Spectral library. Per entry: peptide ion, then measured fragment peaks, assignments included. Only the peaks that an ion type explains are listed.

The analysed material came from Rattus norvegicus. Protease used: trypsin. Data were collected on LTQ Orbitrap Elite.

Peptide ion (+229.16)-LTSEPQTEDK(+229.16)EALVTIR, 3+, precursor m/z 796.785
175.1189[72] y1+
187.1442[8] int(TI-CO)
215.1396[8] int(TI)
226.1185[13] int(PQ)
230.1701[100] cleaved tag
271.1769[10] y2-NH3+
288.2039[10] y2+
315.2595[25] a1+
343.2544[40] b1+
372.2248[11] y3-NH3+
389.2519[9] y3+
444.3022[14] b2+
531.3339[18] b3+
579.8744[53] y8++
632.3826[16] a4+
637.3879[15] y9++
642.3745[7] b4-H2O+
660.3770[74] b4+
672.4415[22] y6+
701.9148[8] y10++
752.4413[8] y11++
790.7801[20] prec-H2O+++
801.4943[6] y7+
858.9571[14] b11++
864.9888[59] y13++
894.4758[15] b12++
929.5223[7] y14++
1023.5516[22] y16++
1107.6082[15] b16++
Match confidence: 0.99

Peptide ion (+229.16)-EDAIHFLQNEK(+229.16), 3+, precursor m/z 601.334
101.0708[3] imm Q
102.0548[9] imm E
110.0711[100] imm H
120.0806[15] imm F
230.1701[34] cleaved tag
376.2761[36] y1+
398.2135[30] b5++
471.7474[7] b6++
474.2398[8] b2+
487.3091[6] y2-H2O+
505.3206[5] y2+
545.2719[13] b3+
619.3615[10] y3+
630.3672[6] a4+
658.3605[54] b4+
730.3909[8] y4-NH3+
747.4213[10] y4+
795.4177[6] b5+
860.5031[8] y5+
1007.5797[4] y6+
Match confidence: 0.99

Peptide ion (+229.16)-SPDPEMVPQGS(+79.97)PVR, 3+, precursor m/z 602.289
101.0708[12] imm Q
102.0547[8] imm E
104.0526[36] imm M
175.1189[22] y1+
198.1234[4] int(PQ-CO)
226.1185[9] int(PQ)
227.1025[12] int(PE)
230.1700[48] cleaved tag
274.1874[6] y2+
317.2021[17] b1+
361.7011[8] y7-H3PO4++
371.2399[25] y3+
410.6891[17] y7++
497.2831[20] y5-H3PO4+
529.2820[83] b3+
595.2604[4] y5+
625.3417[12] y6-H3PO4+
626.3362[11] b4+
706.2908[5] y6-NH3+
722.3947[85] y7-H3PO4+
727.3823[15] a5+
755.3773[100] b5+
820.3709[22] y7+
858.4232[17] a6+
886.4175[36] b6+
Match confidence: 0.99